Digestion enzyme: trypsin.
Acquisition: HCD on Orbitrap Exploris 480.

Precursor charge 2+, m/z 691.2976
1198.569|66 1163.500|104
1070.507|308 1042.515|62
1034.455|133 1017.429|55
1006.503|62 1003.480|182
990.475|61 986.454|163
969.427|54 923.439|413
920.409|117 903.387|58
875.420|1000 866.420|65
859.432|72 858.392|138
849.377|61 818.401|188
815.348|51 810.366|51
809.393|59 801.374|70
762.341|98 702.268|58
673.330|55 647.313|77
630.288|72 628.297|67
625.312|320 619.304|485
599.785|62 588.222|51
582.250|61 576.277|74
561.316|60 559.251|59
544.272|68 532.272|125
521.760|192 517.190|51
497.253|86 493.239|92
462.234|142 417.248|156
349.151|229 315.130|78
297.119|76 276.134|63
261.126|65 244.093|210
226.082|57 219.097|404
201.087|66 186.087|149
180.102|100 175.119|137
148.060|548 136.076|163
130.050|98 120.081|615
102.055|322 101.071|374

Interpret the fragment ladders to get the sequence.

The neutral mass is 1380.581 Da for the 2+ precursor at m/z 691.2976.

b fragments, read from the N-terminus, starting with one proton (1.007):
b? 349.151: +348.144 = a gap, not read here
b? 462.234: +113.083 = L/I
b? 576.277: +114.043 = N
b? 647.313: +71.036 = A
b? 762.341: +115.028 = D
b? 849.377: +87.036 = S
b? 920.409: +71.032 = A
b? 1034.455: +114.046 = N
b? 1163.500: +129.045 = E
The last b ion falls 200.08 short of MH+ minus water, which corresponds to a gap that fits A + E (order open)

Result: (348.144 Da)LNADSANE(200.08 Da), incomplete where a mass is shown. L = Leu or Ile.

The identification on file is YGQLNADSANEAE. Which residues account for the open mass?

348.144 = YGQ (calculated 348.143)
200.08 = AE (calculated 200.080)
Whole peptide: calculated 1380.579 Da, measured 1380.581.

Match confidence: near certain
What each peak is: {"148.060": "y1", "219.097": "y2", "101.071": "Imm-Q", "102.055": "Imm-E", "349.151": "b3", "136.076": "Imm-Y", "462.234": "b4", "1034.455": "b10", "920.409": "b9", "1163.500": "b11", "130.050": "y1-H2O", "762.341": "b7", "315.130": "int. ANE", "647.313": "b6", "297.119": "int. ANE-H2O", "576.277": "b5", "630.288": "b6-NH3", "201.087": "y2-H2O", "849.377": "b8", "559.251": "b5-NH3", "903.387": "b9-NH3", "1017.429": "b10-NH3"}
Likely co-fragmented peptide: IM(+15.99)VHQPSGGFQGQASDIER, charge 3, m/z 691.67; its peaks: y1 175.119, b2 261.126, y3 417.248, b4 497.253, y4 532.272, y5 619.304, b5 625.312, b7 809.393, y7 818.401, b8 866.420, y8 875.420, b9 923.439, y9 1003.480, b10 1070.507, b11 1198.569